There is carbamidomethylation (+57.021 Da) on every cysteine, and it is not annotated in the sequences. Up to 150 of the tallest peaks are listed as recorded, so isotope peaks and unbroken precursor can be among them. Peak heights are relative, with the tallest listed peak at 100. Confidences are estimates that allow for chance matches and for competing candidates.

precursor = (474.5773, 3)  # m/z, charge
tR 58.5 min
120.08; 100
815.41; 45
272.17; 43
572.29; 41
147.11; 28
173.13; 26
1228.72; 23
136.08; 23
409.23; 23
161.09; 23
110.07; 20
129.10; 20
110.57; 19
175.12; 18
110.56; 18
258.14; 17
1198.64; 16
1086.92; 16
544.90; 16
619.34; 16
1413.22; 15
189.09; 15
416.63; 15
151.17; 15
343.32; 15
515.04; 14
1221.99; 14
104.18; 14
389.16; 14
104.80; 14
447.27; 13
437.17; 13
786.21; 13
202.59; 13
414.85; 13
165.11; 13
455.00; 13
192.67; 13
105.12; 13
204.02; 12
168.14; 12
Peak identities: 175.12: y1, 272.17: y2, 409.23: y3, 572.29: y4, 815.41: y7, 189.09: b2, 161.09: a2, 110.07: H immonium, 120.08: F immonium, 136.08: Y immonium
Match: TSITGFGSVYHPR [very strong, 99%]
Modifications: none; Monoisotopic mass: 1420.7099 Da; Explained intensity: 42%; Bond coverage: 6 of 12; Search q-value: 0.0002; Protein match: Spermatogenesis-associated serine-rich protein 2-like (spats2, A0A671U430); Residues: 351-363; Organism: Sparus aurata; Measured neutral mass: 1420.710 Da

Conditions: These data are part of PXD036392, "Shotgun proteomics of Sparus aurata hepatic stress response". The material is from Sparus aurata. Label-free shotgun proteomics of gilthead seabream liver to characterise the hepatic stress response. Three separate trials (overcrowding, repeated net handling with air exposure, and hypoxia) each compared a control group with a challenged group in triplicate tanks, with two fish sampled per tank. Sample conditions: material: liver; trial: overcrowding; time: 54 days. Proteolysis was carried out with trypsin. The data come from Q Exactive.